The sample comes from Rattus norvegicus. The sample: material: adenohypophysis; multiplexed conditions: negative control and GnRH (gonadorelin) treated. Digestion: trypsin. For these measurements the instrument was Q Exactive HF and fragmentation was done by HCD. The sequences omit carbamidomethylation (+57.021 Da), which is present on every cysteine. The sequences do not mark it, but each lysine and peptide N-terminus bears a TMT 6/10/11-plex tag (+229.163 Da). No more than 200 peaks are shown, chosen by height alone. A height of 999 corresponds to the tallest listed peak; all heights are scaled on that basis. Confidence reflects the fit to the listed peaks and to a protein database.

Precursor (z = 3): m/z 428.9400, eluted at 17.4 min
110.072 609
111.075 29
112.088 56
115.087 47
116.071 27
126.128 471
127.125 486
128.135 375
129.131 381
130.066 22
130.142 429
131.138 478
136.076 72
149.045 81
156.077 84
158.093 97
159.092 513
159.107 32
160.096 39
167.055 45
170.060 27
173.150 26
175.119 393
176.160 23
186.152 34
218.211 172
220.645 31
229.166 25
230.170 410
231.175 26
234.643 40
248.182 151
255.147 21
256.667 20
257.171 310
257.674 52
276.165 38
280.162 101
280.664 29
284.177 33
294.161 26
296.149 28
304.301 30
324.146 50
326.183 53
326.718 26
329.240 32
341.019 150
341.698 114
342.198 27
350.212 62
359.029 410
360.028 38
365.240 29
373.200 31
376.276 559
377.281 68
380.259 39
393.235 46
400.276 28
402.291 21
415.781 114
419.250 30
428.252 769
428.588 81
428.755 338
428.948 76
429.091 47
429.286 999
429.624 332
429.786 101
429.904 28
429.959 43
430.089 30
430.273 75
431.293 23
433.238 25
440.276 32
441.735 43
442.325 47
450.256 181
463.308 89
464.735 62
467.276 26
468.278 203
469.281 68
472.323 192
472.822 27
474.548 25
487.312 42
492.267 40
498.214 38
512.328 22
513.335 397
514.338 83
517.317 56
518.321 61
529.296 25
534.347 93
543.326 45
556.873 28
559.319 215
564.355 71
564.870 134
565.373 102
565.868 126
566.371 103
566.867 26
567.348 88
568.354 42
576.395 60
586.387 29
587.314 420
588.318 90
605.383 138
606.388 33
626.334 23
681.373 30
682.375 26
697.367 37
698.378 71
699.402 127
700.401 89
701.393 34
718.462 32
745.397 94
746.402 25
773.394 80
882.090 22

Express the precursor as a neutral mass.
Neutral mass: 1283.798 Da; formula: (m/z − 1.00728) × 3.

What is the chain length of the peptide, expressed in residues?
It has 8 residues.

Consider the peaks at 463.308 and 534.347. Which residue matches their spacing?
Difference 71.039, in line with alanine (A) (residue mass 71.037).

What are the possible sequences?
THVIAASK - 99%

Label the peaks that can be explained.
  110.072 immonium H
  111.075 immonium H isotope
  126.128 tag reporter
  127.125 tag reporter
  128.135 tag reporter
  129.131 tag reporter
  130.142 tag reporter
  131.138 tag reporter
  230.170 whole tag
  231.175 whole tag isotope
  234.643 b2++
  284.177 b3++
  376.276 y1
  377.281 y1 isotope
  463.308 y2
  468.278 b2
  469.281 b2 isotope
  517.317 y3-NH3
  534.347 y3
  567.348 b3
  568.354 b3 isotope
  605.383 y4
  606.388 y4 isotope
  718.462 y5

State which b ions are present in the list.
b2 and b3.